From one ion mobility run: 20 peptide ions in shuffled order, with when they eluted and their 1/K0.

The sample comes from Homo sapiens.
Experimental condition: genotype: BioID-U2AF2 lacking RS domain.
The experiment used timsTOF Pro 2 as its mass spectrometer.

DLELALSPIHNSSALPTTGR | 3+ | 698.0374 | 76.3 min | 1.010
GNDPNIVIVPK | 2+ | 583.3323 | 56.9 min | 0.927
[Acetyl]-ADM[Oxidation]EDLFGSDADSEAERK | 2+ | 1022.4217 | 60.0 min | 1.185
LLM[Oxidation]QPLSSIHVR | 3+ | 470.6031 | 58.2 min | 0.830
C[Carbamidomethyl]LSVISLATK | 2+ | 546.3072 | 65.0 min | 0.881
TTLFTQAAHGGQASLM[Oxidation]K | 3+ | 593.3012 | 48.5 min | 0.916
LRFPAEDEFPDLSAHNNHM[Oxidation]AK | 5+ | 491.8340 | 60.6 min | 0.805
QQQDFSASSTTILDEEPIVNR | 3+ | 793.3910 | 74.9 min | 1.079
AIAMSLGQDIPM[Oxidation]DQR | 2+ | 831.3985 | 63.6 min | 1.072
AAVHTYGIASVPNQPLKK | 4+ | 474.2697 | 47.9 min | 0.852
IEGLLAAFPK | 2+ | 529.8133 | 76.4 min | 0.872
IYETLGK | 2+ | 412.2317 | 53.8 min | 0.802
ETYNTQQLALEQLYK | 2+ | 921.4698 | 71.8 min | 1.111
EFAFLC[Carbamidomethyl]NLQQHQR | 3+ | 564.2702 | 67.9 min | 0.844
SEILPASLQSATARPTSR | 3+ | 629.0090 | 57.4 min | 0.925
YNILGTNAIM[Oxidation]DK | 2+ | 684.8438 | 60.5 min | 1.018
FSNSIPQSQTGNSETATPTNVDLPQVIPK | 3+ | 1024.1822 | 77.4 min | 1.101
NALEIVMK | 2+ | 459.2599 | 59.1 min | 0.804
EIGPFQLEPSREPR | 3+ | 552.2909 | 60.2 min | 0.858
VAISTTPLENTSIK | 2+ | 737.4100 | 61.0 min | 1.015